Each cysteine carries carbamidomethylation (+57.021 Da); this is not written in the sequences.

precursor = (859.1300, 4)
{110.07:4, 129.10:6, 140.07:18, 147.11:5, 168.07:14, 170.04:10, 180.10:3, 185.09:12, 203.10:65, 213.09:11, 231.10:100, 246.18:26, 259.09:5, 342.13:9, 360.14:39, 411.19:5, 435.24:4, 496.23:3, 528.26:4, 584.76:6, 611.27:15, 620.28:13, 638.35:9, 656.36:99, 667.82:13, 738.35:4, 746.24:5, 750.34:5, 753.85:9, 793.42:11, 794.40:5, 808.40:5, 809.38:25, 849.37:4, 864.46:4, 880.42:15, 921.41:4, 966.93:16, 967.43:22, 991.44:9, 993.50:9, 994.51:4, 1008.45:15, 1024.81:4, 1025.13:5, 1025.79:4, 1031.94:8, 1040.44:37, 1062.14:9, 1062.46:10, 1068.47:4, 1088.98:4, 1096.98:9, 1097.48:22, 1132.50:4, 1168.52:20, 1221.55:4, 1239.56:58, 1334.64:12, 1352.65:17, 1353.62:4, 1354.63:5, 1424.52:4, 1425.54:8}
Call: TEEPTVHSSEAAIMN[+0.9840]NSQGDGEHFAHPPSEVK (prob. 25%); else TEEPTVHSSEAAIMNN[+0.9840]SQGDGEHFAHPPSEVK (prob. 25%); else TEEPTVHSSEAAIMNNSQ[+0.9840]GDGEHFAHPPSEVK (prob. 25%); else TEEPTVHSSEAAIMNNSQGDGEHFAHPPSEVK picked at isotope +1 (prob. 10%)
Protein: Cilia- and flagella-associated protein 36 (CFAP36, Q96G28); Organism: Homo sapiens
Peak annotations for the first candidate:
110.07 Imm-H
129.10 y(1)-H2O
147.11 y(1)
185.09 internal PS
203.10 a(2)
213.09 b(2)-H2O
231.10 b(2)
246.18 y(2)
259.09 internal EE
342.13 b(3)-H2O
360.14 b(3)
411.19 internal PPSE
435.24 internal PTVH
584.76 b(11)++
611.27 b(12)-H2O++
620.28 b(12)++
638.35 y(6)-H2O
656.36 y(6)
667.82 y(12)++
753.85 y(14)++
793.42 y(7)
809.38 y(15)-NH3++
864.46 y(8)
966.93 y(18)-H2O++
967.43 y(18)-NH3++
991.44 b(28)+++
993.50 y(9)-H2O
994.51 y(9)-NH3
1068.47 y(30)+++
1088.98 y(20)-H2O++
1097.48 b(10)
1168.52 b(11)
1221.55 b(12)-H2O
1239.56 b(12)
1334.64 y(12)
1352.65 b(13)

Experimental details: The sample under study is from Homo sapiens. Peptides were produced with trypsin as the protease. Fragmentation was carried out by HCD.